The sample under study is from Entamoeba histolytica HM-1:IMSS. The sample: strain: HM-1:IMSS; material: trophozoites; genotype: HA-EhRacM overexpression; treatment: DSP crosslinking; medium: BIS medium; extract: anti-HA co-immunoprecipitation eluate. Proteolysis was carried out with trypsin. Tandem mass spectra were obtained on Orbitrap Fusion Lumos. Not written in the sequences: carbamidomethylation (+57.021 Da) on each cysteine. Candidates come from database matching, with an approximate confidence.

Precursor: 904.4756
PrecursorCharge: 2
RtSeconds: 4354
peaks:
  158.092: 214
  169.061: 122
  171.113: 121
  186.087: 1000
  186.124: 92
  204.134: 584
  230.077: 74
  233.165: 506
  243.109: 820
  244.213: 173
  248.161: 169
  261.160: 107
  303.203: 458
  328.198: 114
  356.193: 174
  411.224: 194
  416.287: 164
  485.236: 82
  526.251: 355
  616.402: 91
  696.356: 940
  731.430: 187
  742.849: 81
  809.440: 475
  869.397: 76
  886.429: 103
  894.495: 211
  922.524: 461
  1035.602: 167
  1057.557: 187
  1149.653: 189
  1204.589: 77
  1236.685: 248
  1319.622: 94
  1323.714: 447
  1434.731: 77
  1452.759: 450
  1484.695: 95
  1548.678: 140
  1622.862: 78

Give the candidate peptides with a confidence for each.
NAGLESSNLLIGIDYTK - 0.99

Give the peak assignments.
y2 = 248.161 | y3 = 411.224 | y4 = 526.251 | y6 = 696.356 | y7 = 809.440 | y8 = 922.524 | y9 = 1035.602 | y10 = 1149.653 | y11 = 1236.685 | y12 = 1323.714 | y13 = 1452.759 | y15 = 1622.862 | b2 = 186.087 | b3 = 243.109 | b4 = 356.193 | b5 = 485.236 | b9 = 886.429 | b2-17 = 169.061 | b9-17 = 869.397 | a2 = 158.092 | a4 = 328.198 | internal GL = 171.113